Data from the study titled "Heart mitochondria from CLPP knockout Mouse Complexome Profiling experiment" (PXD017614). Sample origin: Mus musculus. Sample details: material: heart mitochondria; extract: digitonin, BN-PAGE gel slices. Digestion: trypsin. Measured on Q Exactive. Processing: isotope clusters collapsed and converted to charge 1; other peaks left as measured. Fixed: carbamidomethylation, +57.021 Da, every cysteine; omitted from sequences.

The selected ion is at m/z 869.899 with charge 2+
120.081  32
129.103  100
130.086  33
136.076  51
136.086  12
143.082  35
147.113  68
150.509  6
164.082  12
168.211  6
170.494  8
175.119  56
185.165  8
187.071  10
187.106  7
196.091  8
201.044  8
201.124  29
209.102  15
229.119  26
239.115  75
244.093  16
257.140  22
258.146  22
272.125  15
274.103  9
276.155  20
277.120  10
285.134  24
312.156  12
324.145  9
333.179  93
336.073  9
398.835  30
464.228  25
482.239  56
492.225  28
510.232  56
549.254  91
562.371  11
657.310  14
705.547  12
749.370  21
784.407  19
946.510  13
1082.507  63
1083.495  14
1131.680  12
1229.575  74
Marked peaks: y1 147.113, y2 276.155, y3 333.179, y5 549.254, y7 749.370, y10 1082.507, y11 1229.575, b2 143.082, b3 272.125, b5 510.232, b6 657.310, y1-H2O 129.103, y1-NH3 130.086, y2-H2O 258.146, b5-H2O 492.225, a5 482.239, int EG 187.071, int TV 201.124, int TH 239.115, int HF-CO 257.140, int SEG 274.103, int FE 277.120, int HF 285.134, imm(F) 120.081
Candidates:
#1 AAETHFGFETVSEGEK 99%
Modified residues: none; Elemental formula: C76H111N19O28; Theoretical neutral mass: 1737.7846 Da; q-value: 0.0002